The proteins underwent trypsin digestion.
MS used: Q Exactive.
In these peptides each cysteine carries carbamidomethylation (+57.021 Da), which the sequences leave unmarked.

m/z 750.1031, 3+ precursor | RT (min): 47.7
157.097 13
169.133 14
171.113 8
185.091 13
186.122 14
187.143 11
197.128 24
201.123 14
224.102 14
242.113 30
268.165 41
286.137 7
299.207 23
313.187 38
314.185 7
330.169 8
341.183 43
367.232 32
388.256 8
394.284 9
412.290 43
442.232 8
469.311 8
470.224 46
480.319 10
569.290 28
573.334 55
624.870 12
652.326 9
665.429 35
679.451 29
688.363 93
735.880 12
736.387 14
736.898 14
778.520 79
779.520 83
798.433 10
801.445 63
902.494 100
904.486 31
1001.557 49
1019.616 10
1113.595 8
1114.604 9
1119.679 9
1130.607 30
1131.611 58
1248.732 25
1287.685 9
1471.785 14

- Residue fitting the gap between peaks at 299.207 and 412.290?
  The gap equals 113.083 and corresponds to leucine or isoleucine (L/I), which has a residue mass of 113.084.

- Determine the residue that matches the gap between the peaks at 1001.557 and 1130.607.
  The separation is 129.050, consistent with glutamate (E) at residue mass 129.043.

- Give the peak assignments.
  {"int(GV)": 157.097, "int(PV-CO)": 169.133, "b2": 171.113, "int(PS)": 185.091, "int(GK)": 186.122, "int(PV)": 197.128, "int(VT)": 201.123, "int(PSG-H2O)": 224.102, "int(PSG)": 242.113, "int(PVA)": 268.165, "int(GVE)": 286.137, "b3": 299.207, "int(VPSG)": 341.183, "int(PVAV)": 367.232, "y3": 388.256, "b4-H2O": 394.284, "b4": 412.290, "int(PSGVE)": 470.224, "int(PSGVEV)": 569.290, "y5": 573.334, "b7": 679.451, "y6": 688.363, "y14++": 735.880, "y14++ iso1": 736.387, "b8": 778.520, "y7": 801.445, "y8": 902.494, "y9": 1001.557, "b11": 1019.616, "y10-NH3": 1113.595, "y10-NH3 iso1": 1114.604, "y10": 1130.607}

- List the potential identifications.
  IGKLPVAVPSGVEVTIDGQQIK
Chance of being right: 99%

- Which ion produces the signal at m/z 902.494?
  The peak at m/z 902.494 belongs to y8, i.e. the last 8 residues (TIDGQQIK), charge 1+.

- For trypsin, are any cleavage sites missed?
  The peptide has 1, after K3.

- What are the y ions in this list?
  y3, y5, y6, y7, y8, y9, y10 and y14.